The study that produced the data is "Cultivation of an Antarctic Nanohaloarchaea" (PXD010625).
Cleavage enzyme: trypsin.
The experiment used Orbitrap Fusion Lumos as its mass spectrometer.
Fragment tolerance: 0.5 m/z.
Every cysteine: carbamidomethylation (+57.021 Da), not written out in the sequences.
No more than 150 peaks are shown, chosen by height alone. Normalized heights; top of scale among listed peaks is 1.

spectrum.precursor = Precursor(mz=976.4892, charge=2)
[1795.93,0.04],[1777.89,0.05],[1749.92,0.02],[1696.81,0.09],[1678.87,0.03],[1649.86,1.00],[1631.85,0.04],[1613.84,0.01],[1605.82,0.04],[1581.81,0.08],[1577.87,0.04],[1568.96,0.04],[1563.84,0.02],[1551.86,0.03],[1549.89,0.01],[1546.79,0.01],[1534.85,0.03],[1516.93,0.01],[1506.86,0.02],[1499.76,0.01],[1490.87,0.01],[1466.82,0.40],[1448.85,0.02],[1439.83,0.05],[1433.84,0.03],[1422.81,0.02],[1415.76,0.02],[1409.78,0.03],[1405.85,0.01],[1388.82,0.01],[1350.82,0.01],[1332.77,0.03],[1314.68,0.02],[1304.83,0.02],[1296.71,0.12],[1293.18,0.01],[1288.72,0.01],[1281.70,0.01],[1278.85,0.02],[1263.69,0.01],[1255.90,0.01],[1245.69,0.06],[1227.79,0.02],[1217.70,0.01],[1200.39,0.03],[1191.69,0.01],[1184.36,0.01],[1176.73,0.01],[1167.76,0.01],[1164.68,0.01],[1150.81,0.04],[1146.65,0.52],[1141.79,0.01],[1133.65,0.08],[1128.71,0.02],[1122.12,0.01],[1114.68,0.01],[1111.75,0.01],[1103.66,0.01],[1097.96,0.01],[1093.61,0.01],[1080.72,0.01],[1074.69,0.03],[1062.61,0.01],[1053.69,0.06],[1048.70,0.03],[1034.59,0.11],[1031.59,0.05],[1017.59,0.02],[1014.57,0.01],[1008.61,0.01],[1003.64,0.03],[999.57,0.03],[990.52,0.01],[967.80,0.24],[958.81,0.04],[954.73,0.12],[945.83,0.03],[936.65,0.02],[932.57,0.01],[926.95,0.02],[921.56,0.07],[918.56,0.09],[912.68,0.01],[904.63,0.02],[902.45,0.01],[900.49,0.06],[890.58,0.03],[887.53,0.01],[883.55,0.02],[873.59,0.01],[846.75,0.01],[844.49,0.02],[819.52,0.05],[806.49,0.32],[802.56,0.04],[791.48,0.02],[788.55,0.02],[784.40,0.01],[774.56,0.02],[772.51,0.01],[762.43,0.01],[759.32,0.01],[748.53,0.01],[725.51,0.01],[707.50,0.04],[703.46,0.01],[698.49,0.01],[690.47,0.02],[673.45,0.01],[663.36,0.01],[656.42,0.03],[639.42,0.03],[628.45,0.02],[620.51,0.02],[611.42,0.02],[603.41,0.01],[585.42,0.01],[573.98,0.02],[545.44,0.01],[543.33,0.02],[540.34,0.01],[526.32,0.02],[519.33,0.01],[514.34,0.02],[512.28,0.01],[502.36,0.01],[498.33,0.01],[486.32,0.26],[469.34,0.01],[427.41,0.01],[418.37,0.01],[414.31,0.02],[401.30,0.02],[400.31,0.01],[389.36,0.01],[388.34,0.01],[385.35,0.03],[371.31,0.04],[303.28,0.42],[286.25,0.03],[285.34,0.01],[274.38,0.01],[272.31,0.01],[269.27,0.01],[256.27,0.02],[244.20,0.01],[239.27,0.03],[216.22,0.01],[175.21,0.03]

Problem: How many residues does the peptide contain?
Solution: A total of 17 residues.

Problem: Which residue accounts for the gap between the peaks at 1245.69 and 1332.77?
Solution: For a gap of 87.08, the match is serine (S), with residue mass 87.03.

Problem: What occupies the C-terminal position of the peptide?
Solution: R, arginine.

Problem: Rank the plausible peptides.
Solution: VRDDGLYVLDVSTTDQR [99%]

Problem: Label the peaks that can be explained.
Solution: 175.21 -> y1 | 239.27 -> b2-NH3 | 286.25 -> y2-NH3 | 303.28 -> y2 | 371.31 -> b3 | 486.32 -> b4 | 639.42 -> b6-NH3 | 656.42 -> b6 | 707.50 -> y6 | 788.55 -> y7-H2O | 802.56 -> b7-NH3 | 806.49 -> y7 | 819.52 -> b7 | 890.58 -> a8 | 900.49 -> b8-H2O | 918.56 -> b8 | 921.56 -> y8 | 967.80 -> precursor-H2O 2+ | 1003.64 -> a9 | 1031.59 -> b9 | 1034.59 -> y9 | 1133.65 -> y10 | 1146.65 -> b10 | 1245.69 -> b11 | 1296.71 -> y11 | 1332.77 -> b12 | 1409.78 -> y12 | 1433.84 -> b13 | 1448.85 -> y13-H2O | 1466.82 -> y13 | 1534.85 -> b14 | 1563.84 -> y14-H2O | 1581.81 -> y14 | 1631.85 -> b15-H2O | 1649.86 -> b15 | 1678.87 -> y15-H2O | 1696.81 -> y15 | 1777.89 -> b16

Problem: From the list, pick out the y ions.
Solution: y1, y2, y6, y7, y8, y9, y10, y11, y12, y13, y14 and y15.

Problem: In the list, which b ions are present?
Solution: b3, b4, b6, b7, b8, b9, b10, b11, b12, b13, b14, b15 and b16.